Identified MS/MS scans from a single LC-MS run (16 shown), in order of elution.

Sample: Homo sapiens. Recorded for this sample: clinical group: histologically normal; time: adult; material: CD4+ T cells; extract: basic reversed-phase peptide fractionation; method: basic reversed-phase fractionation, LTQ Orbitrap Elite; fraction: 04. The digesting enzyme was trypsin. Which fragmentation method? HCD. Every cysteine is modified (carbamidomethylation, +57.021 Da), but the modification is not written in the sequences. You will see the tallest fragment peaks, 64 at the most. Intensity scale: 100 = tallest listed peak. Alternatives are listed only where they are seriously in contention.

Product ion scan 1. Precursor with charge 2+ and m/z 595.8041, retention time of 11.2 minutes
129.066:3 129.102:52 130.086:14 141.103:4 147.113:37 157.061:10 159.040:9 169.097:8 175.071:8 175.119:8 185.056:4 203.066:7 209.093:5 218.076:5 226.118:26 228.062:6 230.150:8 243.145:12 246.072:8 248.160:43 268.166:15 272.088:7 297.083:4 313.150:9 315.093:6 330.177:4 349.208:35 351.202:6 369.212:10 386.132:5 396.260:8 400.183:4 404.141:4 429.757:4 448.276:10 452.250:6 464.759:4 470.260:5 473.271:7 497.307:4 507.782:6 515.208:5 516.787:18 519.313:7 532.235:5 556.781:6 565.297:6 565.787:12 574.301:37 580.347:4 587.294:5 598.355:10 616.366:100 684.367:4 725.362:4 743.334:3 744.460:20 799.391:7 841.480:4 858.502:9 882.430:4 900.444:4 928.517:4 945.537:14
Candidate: [Carbamyl]-N[Deamidated]SSNKPAVTTK (0.99)
Bond coverage: 10 of 10 | Order taken from the database: none
Matched peaks: {"129.102": "y1-H2O", "130.086": "y1-NH3", "141.103": "int(PA-CO)", "147.113": "y1", "157.061": "int(SS-H2O)", "159.040": "b1", "169.097": "int(PA)", "175.071": "int(SS)", "218.076": "a2", "228.062": "b2-H2O", "230.150": "y2-H2O", "243.145": "int(NK)", "246.072": "b2", "248.160": "y2", "268.166": "int(PAV)", "315.093": "b3-H2O", "330.177": "int(SNK)", "349.208": "y3", "369.212": "int(PAVT)", "396.260": "int(KPAV)", "429.757": "y8++", "448.276": "y4", "464.759": "y9-NH3++", "470.260": "int(PAVTT)", "473.271": "y9++", "507.782": "y10-H2O++", "516.787": "y10++", "519.313": "y5", "587.294": "precursor-NH3++", "598.355": "y6-H2O", "616.366": "y6", "743.334": "b7", "744.460": "y7", "841.480": "y8-NH3", "858.502": "y8", "928.517": "y9-NH3", "945.537": "y9"}

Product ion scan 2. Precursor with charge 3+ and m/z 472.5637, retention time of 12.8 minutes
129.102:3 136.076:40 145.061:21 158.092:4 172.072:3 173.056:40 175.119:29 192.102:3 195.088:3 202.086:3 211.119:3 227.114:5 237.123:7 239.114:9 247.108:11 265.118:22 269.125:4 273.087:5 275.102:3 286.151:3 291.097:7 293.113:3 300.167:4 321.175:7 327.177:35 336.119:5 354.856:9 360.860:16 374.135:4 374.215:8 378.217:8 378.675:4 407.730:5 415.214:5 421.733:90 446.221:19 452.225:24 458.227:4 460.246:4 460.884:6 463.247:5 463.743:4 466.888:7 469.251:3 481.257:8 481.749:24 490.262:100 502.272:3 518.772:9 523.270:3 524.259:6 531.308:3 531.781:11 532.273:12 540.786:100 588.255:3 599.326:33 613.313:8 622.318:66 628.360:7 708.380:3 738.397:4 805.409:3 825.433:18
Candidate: [Carbamyl]-EYTHSRPQAQR (0.99)
Bond coverage: 9 of 10 | Order taken from the database: A9-Q10
Matched peaks: {"136.076": "imm(Y)", "145.061": "a1", "158.092": "y1-NH3", "173.056": "b1", "175.119": "y1", "211.119": "int(TH-CO)", "237.123": "int(YT-CO)", "239.114": "int(TH)", "247.108": "int(YT-H2O)", "265.118": "int(YT)", "286.151": "y2-NH3", "300.167": "y5++", "327.177": "y8+++", "336.119": "b2", "360.860": "y9+++", "374.215": "y3", "378.217": "y6++", "415.214": "y10+++", "421.733": "y7++", "466.888": "precursor-NH3+++", "469.251": "int(SRPQ)", "481.257": "y8-H2O++", "481.749": "y8-NH3++", "490.262": "y8++", "502.272": "y4", "531.781": "y9-H2O++", "532.273": "y9-NH3++", "540.786": "y9++", "599.326": "y5", "613.313": "y10-H2O++", "622.318": "y10++", "738.397": "y6-NH3", "825.433": "y7-NH3"}

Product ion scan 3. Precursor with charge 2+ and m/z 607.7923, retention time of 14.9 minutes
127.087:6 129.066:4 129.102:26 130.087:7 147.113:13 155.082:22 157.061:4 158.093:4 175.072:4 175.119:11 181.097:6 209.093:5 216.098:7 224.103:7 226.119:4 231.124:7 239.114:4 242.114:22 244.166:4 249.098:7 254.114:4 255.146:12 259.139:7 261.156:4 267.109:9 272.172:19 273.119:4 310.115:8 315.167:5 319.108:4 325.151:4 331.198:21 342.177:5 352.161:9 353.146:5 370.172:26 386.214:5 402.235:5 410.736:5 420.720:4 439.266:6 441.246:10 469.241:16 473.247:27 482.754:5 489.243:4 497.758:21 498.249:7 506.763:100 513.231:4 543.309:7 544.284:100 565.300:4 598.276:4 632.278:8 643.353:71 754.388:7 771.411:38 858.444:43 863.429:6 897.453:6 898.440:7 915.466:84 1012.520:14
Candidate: N[Deamidated]SPGSQVASNPR (0.99)
Bond coverage: 10 of 11 | Order taken from the database: N1-S2
Matched peaks: {"127.087": "int(PG-CO)", "155.082": "int(PG)", "158.093": "y1-NH3", "175.072": "a2", "175.119": "y1", "216.098": "int(SQ)", "224.103": "int(SPG-H2O)", "242.114": "int(SPG)", "255.146": "y2-NH3", "272.172": "y2", "273.119": "int(GSQ)", "315.167": "int(SQV)", "370.172": "int(PGSQ)", "386.214": "y3", "420.720": "y8-H2O++", "469.241": "int(PGSQV)", "473.247": "y4", "497.758": "y10-H2O++", "498.249": "y10-NH3++", "506.763": "y10++", "544.284": "y5", "643.353": "y6", "754.388": "y7-NH3", "771.411": "y7", "858.444": "y8", "897.453": "y9-H2O", "898.440": "y9-NH3", "915.466": "y9", "1012.520": "y10"}

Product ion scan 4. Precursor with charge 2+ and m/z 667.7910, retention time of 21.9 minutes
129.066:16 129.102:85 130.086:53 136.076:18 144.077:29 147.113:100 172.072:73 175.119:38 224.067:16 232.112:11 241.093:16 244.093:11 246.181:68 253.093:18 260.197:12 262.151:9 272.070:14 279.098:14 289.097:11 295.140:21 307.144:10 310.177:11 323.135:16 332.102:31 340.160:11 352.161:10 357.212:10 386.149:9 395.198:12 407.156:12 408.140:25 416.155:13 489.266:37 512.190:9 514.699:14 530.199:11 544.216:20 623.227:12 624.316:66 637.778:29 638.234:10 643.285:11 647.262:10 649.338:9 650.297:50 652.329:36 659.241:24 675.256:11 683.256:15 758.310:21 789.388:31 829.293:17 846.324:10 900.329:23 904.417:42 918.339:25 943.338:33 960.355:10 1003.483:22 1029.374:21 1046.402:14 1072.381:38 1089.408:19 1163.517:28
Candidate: [Carbamyl]-QCVDHYNEVK (0.99)
Bond coverage: 9 of 9 | Order taken from the database: none
Matched peaks: {"129.102": "y1-H2O", "130.086": "y1-NH3", "136.076": "imm(Y)", "144.077": "a1", "147.113": "y1", "172.072": "b1", "244.093": "int(NE)", "246.181": "y2", "253.093": "int(DH)", "332.102": "b2", "352.161": "int(VDH)", "357.212": "y3-H2O", "395.198": "y6++", "407.156": "int(YNE)", "416.155": "int(DHY)", "489.266": "y4", "512.190": "int(CVDH)", "530.199": "int(DHYN)", "544.216": "int(HYNE)", "652.329": "y5", "683.256": "b5", "789.388": "y6", "829.293": "b6-NH3", "846.324": "b6", "904.417": "y7", "943.338": "b7-NH3", "960.355": "b7", "1003.483": "y8", "1072.381": "b8-NH3", "1089.408": "b8", "1163.517": "y9"}

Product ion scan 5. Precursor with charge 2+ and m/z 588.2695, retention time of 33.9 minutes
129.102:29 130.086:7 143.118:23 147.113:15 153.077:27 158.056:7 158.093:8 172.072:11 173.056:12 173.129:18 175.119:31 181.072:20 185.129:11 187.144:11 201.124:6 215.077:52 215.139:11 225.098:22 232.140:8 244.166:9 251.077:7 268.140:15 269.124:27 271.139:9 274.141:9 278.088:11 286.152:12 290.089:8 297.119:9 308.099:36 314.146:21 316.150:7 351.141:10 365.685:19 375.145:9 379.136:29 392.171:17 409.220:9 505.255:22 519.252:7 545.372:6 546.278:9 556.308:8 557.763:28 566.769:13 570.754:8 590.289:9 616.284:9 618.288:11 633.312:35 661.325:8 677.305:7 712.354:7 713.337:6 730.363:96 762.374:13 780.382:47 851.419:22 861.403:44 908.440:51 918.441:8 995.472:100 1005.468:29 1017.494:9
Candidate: [Carbamyl]-HSGAFQLCGR (0.90)
Bond coverage: 9 of 9 | Order taken from the database: none
Matched peaks: {"153.077": "a1", "158.093": "y1-NH3", "175.119": "y1", "181.072": "b1", "232.140": "y2", "375.145": "y3-NH3", "392.171": "y3", "505.255": "y4", "616.284": "y5-NH3", "633.312": "y5", "780.382": "y6", "851.419": "y7", "908.440": "y8", "995.472": "y9"}

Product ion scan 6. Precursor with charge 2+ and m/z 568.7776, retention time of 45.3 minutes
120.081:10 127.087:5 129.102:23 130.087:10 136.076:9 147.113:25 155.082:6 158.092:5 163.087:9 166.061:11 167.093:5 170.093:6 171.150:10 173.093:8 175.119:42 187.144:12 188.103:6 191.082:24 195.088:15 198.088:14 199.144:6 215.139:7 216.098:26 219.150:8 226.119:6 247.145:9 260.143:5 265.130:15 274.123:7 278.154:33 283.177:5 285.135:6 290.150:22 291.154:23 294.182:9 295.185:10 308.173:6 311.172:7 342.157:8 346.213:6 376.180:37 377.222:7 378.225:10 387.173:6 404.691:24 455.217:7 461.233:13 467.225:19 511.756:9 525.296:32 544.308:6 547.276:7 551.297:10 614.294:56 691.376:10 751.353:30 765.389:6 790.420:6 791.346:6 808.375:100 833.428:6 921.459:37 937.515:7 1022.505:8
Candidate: [Carbamyl]-ATLGHFYER (0.99)
Bond coverage: 7 of 8 | Order taken from the database: Y7-E8
Matched peaks: {"120.081": "imm(F)", "136.076": "imm(Y)", "158.092": "y1-NH3", "167.093": "int(GH-CO)", "175.119": "y1", "187.144": "int(TL-CO)", "188.103": "a2", "195.088": "int(GH)", "198.088": "b2-H2O", "215.139": "int(TL)", "216.098": "b2", "285.135": "int(HF)", "308.173": "int(LGH)", "311.172": "b3-H2O", "342.157": "int(GHF)", "376.180": "y5++", "404.691": "y6++", "461.233": "y7++", "467.225": "y3", "511.756": "y8++", "614.294": "y4", "751.353": "y5", "791.346": "y6-NH3", "808.375": "y6", "921.459": "y7", "1022.505": "y8"}

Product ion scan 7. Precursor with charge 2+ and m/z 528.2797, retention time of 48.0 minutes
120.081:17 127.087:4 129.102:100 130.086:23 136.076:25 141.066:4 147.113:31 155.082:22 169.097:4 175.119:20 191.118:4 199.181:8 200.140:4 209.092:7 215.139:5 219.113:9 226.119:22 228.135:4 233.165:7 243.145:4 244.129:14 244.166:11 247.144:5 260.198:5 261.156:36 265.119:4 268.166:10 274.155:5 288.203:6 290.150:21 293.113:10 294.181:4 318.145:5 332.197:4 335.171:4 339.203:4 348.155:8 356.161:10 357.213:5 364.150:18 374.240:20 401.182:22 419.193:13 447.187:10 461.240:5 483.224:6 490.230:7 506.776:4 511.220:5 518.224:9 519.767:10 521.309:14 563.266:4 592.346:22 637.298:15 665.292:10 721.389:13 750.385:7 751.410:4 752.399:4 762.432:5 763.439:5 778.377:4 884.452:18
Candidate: [Carbamyl]-KYEAFLNK (0.99)
Bond coverage: 7 of 7 | Order taken from the database: none
Matched peaks: {"120.081": "imm(F)", "129.102": "y1-H2O", "130.086": "y1-NH3", "136.076": "imm(Y)", "147.113": "y1", "243.145": "y2-H2O", "244.129": "y2-NH3", "261.156": "y2", "318.145": "b2-NH3", "332.197": "int(AFL)", "335.171": "b2", "348.155": "int(EAF)", "357.213": "y3-NH3", "364.150": "int(YEA)", "374.240": "y3", "447.187": "b3-NH3", "461.240": "int(EAFL)", "511.220": "int(YEAF)", "518.224": "b4-NH3", "519.767": "precursor-NH3++", "521.309": "y4", "592.346": "y5", "665.292": "b5-NH3", "721.389": "y6", "778.377": "b6-NH3", "884.452": "y7"}

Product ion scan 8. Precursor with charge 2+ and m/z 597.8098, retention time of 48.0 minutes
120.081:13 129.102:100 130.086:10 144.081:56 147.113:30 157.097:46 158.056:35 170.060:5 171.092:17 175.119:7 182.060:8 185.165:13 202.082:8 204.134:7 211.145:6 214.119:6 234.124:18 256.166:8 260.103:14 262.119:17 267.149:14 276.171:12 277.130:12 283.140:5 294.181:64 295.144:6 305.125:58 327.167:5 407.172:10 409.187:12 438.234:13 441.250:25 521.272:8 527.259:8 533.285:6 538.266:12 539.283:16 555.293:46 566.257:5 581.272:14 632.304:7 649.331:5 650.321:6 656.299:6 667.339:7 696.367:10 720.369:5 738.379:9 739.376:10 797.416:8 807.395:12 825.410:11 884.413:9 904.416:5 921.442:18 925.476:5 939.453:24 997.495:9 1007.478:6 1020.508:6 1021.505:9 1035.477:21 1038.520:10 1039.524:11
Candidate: [Carbamyl]-IVNSAQTGSFK (0.99)
Bond coverage: 9 of 10 | Order taken from the database: G8-S9
Matched peaks: {"120.081": "imm(F)", "129.102": "a1", "130.086": "y1-NH3", "147.113": "y1", "157.097": "b1", "202.082": "int(NS)", "214.119": "int(VN)", "256.166": "b2", "276.171": "y2-H2O", "294.181": "y2", "438.234": "y4", "521.272": "y5-H2O", "539.283": "y5", "649.331": "y6-H2O", "650.321": "y6-NH3", "667.339": "y6", "720.369": "y7-H2O", "738.379": "y7", "739.376": "b7-H2O", "807.395": "y8-H2O", "825.410": "y8", "884.413": "b9-NH3", "921.442": "y9-H2O", "939.453": "y9", "1020.508": "y10-H2O", "1021.505": "y10-NH3", "1038.520": "y10", "1039.524": "y10 isotope"}

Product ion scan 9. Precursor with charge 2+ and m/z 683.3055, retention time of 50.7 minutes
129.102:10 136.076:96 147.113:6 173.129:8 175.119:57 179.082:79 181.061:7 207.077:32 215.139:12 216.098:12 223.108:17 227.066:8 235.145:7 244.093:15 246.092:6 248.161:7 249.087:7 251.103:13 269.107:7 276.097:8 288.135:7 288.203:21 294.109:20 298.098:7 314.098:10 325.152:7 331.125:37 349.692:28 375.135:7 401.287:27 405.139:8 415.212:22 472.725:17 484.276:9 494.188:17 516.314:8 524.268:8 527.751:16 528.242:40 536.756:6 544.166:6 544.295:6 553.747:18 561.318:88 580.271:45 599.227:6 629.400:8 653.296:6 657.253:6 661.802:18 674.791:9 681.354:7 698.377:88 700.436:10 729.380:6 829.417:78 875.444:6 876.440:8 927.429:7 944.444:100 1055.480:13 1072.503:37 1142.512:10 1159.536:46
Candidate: [Carbamyl]-YSQDMHCLIR (0.99)
Bond coverage: 9 of 9 | Order taken from the database: none
Matched peaks: {"136.076": "imm(Y)", "175.119": "y1", "179.082": "a1", "207.077": "b1", "216.098": "int(SQ)", "244.093": "int(QD)", "269.107": "int(MH)", "276.097": "b2-H2O", "288.203": "y2", "294.109": "b2", "298.098": "int(HC)", "331.125": "int(SQD)", "349.692": "y5++", "375.135": "int(QDM)", "401.287": "y3", "405.139": "b3-NH3", "415.212": "y6++", "472.725": "y7++", "524.268": "int(HCLI)", "527.751": "y8-H2O++", "528.242": "y8-NH3++", "536.756": "y8++", "544.166": "int(DMHC)", "544.295": "y4-NH3", "561.318": "y4", "580.271": "y9++", "674.791": "precursor-NH3++", "681.354": "y5-NH3", "698.377": "y5", "829.417": "y6", "944.444": "y7", "1055.480": "y8-NH3", "1072.503": "y8", "1142.512": "y9-NH3", "1159.536": "y9"}

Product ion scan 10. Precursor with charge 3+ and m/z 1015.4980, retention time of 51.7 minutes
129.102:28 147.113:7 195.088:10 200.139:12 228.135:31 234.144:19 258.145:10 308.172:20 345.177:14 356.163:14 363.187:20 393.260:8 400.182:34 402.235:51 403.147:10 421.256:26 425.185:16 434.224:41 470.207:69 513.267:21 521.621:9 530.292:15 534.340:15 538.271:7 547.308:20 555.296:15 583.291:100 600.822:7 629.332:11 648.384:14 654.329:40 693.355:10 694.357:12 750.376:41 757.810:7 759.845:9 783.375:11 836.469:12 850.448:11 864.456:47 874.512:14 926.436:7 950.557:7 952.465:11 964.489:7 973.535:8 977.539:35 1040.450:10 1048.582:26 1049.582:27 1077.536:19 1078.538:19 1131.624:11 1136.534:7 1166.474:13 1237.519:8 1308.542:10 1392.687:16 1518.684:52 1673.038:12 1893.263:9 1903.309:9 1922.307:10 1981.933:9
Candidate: HGIILNSEIATN[Deamidated]GETSDTLNNVGYQGPTK (0.98)
Bond coverage: 14 of 28 | Order taken from the database: H1-G2, S7-E8, T11-L19, N20-V22, G26-T28
Matched peaks: {"129.102": "y1-H2O", "147.113": "y1", "195.088": "b2", "308.172": "b3", "393.260": "a4", "402.235": "y4", "403.147": "int(TN[Deamidated]GE)", "421.256": "b4", "513.267": "y5-NH3", "530.292": "y5", "534.340": "b5", "648.384": "b6", "693.355": "y6", "750.376": "y7", "864.456": "b8", "977.539": "b9", "1048.582": "b10", "1049.582": "b10 isotope", "1077.536": "y10", "1078.538": "y10 isotope", "1131.624": "b11-H2O"}

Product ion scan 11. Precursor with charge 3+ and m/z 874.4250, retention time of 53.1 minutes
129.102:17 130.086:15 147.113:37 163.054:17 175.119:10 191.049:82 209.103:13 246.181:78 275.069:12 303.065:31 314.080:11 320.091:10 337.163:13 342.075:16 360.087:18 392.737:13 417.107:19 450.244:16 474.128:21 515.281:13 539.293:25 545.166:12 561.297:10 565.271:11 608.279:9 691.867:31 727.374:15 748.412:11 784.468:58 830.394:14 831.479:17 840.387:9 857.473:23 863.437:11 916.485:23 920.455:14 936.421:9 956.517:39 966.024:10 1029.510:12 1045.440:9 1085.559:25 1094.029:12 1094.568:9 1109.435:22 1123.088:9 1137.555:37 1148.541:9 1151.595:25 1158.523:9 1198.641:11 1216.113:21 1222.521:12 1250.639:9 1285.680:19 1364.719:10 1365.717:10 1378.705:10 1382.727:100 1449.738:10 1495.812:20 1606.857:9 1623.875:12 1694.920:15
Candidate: [Carbamyl]-M[Oxidation]EGGGAEVHAQLPSLEGDLRGPDVK (0.99)
Bond coverage: 18 of 24 | Order taken from the database: G5-E7, G17-D18, L19-R20, G21-D23
Matched peaks: {"129.102": "y1-H2O", "130.086": "y1-NH3", "147.113": "y1", "163.054": "a1", "191.049": "b1", "209.103": "int(HA)", "246.181": "y2", "320.091": "b2", "337.163": "int(HAQ)", "392.737": "y7++", "450.244": "int(HAQL)", "515.281": "y5", "691.867": "y13++", "748.412": "y14++", "784.468": "y7", "916.485": "y17++", "956.517": "y9", "966.024": "y18++", "1085.559": "y10", "1094.568": "y21++", "1109.435": "b11-NH3", "1123.088": "y22++", "1151.595": "y23++", "1198.641": "y11", "1216.113": "y24++", "1222.521": "b12-NH3", "1285.680": "y12", "1364.719": "y13-H2O", "1365.717": "y13-H2O isotope", "1382.727": "y13", "1495.812": "y14", "1606.857": "y15-NH3", "1623.875": "y15", "1694.920": "y16"}

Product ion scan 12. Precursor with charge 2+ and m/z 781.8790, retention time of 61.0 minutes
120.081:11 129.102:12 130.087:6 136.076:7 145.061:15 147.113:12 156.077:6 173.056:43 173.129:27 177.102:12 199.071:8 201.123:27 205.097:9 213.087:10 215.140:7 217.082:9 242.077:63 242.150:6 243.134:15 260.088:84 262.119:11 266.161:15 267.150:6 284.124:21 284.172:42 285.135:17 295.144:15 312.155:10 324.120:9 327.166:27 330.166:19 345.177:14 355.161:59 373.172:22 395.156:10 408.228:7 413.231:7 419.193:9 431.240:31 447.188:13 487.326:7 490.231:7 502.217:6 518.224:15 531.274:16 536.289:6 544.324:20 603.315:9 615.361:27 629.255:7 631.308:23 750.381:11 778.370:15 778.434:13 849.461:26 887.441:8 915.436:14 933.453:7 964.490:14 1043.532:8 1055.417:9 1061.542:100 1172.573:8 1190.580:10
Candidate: [Carbamyl]-ESLEPDAYALFHK (0.99)
Bond coverage: 11 of 12 | Order taken from the database: A7-Y8
Matched peaks: {"120.081": "imm(F)", "129.102": "y1-H2O", "130.087": "y1-NH3", "136.076": "imm(Y)", "145.061": "a1", "147.113": "y1", "173.056": "b1", "173.129": "int(SL-CO)", "201.123": "int(SL)", "213.087": "int(PD)", "215.140": "int(LE-CO)", "242.077": "b2-H2O", "243.134": "int(LE)", "260.088": "b2", "266.161": "y2-H2O", "284.124": "int(PDA)", "284.172": "y2", "285.135": "int(FH)", "312.155": "int(SLE-H2O)", "330.166": "int(SLE)", "345.177": "a3", "355.161": "b3-H2O", "373.172": "b3", "413.231": "y3-H2O", "431.240": "y3", "447.188": "int(PDAY)", "502.217": "b4", "518.224": "int(PDAYA)", "531.274": "y9++", "544.324": "y4", "615.361": "y5", "631.308": "int(PDAYAL)", "849.461": "y7", "964.490": "y8", "1043.532": "y9-H2O", "1061.542": "y9", "1172.573": "y10-H2O", "1190.580": "y10"}

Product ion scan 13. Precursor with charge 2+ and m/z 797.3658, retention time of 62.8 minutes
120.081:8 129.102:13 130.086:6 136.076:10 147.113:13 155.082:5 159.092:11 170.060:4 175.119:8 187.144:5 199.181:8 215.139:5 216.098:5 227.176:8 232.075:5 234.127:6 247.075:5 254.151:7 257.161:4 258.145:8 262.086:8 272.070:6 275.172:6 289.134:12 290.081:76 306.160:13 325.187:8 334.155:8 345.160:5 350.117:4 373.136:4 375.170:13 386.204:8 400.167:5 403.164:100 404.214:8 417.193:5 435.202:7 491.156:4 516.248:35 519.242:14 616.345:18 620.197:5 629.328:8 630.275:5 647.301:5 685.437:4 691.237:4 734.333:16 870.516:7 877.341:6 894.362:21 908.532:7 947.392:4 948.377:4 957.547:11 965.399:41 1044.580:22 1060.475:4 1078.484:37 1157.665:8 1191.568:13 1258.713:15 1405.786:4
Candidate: [Carbamyl]-DMLLLACSQDEQK (0.99)
Bond coverage: 11 of 12 | Order taken from the database: D1-M2
Matched peaks: {"129.102": "y1-H2O", "130.086": "y1-NH3", "147.113": "y1", "199.181": "int(LL-CO)", "216.098": "int(SQ)", "227.176": "int(LL)", "232.075": "int(AC)", "257.161": "y2-H2O", "258.145": "y2-NH3", "262.086": "a2", "272.070": "b2-H2O", "275.172": "y2", "290.081": "b2", "345.160": "int(LAC)", "373.136": "int(QDE)", "375.170": "a3", "386.204": "y3-H2O", "403.164": "b3", "404.214": "y3", "491.156": "int(CSQD)", "516.248": "b4", "519.242": "y4", "629.328": "b5", "630.275": "y5-NH3", "647.301": "y5", "734.333": "y6", "877.341": "y7-NH3", "894.362": "y7", "947.392": "y8-H2O", "948.377": "y8-NH3", "965.399": "y8", "1060.475": "y9-H2O", "1078.484": "y9", "1191.568": "y10"}

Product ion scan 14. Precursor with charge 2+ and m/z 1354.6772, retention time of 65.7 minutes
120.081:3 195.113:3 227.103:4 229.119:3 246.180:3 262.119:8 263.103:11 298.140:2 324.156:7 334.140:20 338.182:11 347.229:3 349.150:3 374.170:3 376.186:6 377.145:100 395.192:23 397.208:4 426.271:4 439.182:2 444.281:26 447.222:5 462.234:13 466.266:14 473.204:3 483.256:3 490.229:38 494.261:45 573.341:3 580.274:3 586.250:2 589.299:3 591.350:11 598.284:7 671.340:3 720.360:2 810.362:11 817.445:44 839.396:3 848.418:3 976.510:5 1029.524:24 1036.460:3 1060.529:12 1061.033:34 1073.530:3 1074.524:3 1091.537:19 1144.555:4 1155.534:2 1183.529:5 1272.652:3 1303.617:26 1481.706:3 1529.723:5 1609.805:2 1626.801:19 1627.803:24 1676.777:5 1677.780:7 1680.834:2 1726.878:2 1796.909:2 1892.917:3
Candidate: [Carbamyl]-AFDLVPPEAVPEQKDPDPEFPTVK (0.99)
Bond coverage: 14 of 23 | Order taken from the database: A1-F2, P6-E8, A9-V10, P11-Q13, P16-D17, P18-E19, V23-K24
Matched peaks: {"120.081": "imm(F)", "195.113": "int(PP)", "227.103": "int(PE)", "229.119": "int(DL)", "246.180": "y2", "262.119": "b2", "263.103": "int(FD)", "298.140": "int(PEA)", "324.156": "int(PPE)", "347.229": "y3", "349.150": "a3", "374.170": "int(PEF)", "376.186": "int(FDL)", "377.145": "b3", "395.192": "int(PPEA)", "397.208": "int(PEAV)", "426.271": "y4-H2O", "439.182": "int(PDPE)", "444.281": "y4", "462.234": "a4", "483.256": "int(PEQK)", "490.229": "b4", "494.261": "int(PPEAV)", "573.341": "y5-H2O", "586.250": "int(PDPEF)", "589.299": "b5", "591.350": "y5", "598.284": "int(PEQKD)", "671.340": "int(PEFPTV)", "817.445": "y7", "1029.524": "y9", "1060.529": "y19++", "1144.555": "y10", "1272.652": "y11", "1626.801": "y14", "1627.803": "y14 isotope", "1796.909": "y16"}

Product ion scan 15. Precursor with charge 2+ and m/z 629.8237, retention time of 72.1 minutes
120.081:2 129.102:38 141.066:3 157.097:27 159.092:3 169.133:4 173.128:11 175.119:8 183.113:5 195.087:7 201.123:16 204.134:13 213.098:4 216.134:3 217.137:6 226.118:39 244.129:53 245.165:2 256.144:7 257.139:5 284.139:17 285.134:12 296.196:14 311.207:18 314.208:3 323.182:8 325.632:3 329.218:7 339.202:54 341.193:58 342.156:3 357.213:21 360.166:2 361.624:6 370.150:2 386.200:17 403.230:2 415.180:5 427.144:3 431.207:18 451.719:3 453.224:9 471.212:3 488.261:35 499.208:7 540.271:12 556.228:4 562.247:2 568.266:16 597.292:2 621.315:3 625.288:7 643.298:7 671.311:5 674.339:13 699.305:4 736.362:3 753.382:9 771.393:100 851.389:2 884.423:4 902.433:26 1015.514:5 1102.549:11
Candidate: [Carbamyl]-LSLMPWFHGK (0.99)
Bond coverage: 7 of 9 | Order taken from the database: W6-F7, G9-K10
Matched peaks: {"120.081": "imm(F)", "129.102": "a1", "157.097": "b1", "159.092": "imm(W)", "173.128": "int(SL-CO)", "183.113": "int(SL-H2O)", "195.087": "int(HG)", "201.123": "int(SL)", "204.134": "y2", "216.134": "a2", "226.118": "b2-H2O", "244.129": "b2", "256.144": "int(PW-CO)", "257.139": "int(FH-CO)", "284.139": "int(PW)", "285.134": "int(FH)", "323.182": "y3-H2O", "329.218": "a3", "339.202": "b3-H2O", "341.193": "y3", "342.156": "int(FHG)", "357.213": "b3", "386.200": "y6++", "415.180": "int(MPW)", "431.207": "int(PWF)", "451.719": "y7++", "471.212": "int(WFH)", "562.247": "int(MPWF)", "568.266": "int(PWFH)", "621.315": "precursor-NH3++", "625.288": "int(PWFHG)", "674.339": "y5", "902.433": "y7", "1015.514": "y8", "1102.549": "y9"}

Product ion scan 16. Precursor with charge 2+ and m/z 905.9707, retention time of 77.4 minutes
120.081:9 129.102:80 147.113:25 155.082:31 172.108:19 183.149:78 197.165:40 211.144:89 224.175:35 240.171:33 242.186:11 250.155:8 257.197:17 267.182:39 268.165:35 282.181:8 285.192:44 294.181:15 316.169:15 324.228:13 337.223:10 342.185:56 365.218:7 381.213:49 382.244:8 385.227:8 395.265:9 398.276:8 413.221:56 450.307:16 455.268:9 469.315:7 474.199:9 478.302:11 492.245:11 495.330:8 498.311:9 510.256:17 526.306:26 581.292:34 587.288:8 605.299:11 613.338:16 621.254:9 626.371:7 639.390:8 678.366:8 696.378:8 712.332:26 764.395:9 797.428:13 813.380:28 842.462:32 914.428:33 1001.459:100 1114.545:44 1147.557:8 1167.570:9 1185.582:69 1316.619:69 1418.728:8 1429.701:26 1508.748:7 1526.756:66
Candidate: [Carbamyl]-KLPLMALSTTMAESFK (0.90)
Bond coverage: 15 of 15 | Order taken from the database: none
Matched peaks: {"120.081": "imm(F)", "129.102": "y1-H2O", "147.113": "y1", "172.108": "b1", "183.149": "int(LP-CO)", "211.144": "int(LP)", "257.197": "a2", "267.182": "b2-H2O", "268.165": "b2-NH3", "285.192": "b2", "294.181": "y2", "316.169": "int(LMA)", "324.228": "int(LPL)", "342.185": "int(PLM)", "365.218": "b3-NH3", "381.213": "y3", "382.244": "b3", "413.221": "int(PLMA)", "455.268": "int(LPLM)", "478.302": "b4-NH3", "492.245": "y4-H2O", "495.330": "b4", "510.256": "y4", "526.306": "int(PLMAL)", "581.292": "y5", "613.338": "int(PLMALS)", "626.371": "b5", "712.332": "y6", "813.380": "y7", "914.428": "y8", "1001.459": "y9", "1114.545": "y10", "1167.570": "y11-H2O", "1185.582": "y11", "1316.619": "y12", "1429.701": "y13", "1508.748": "y14-H2O", "1526.756": "y14"}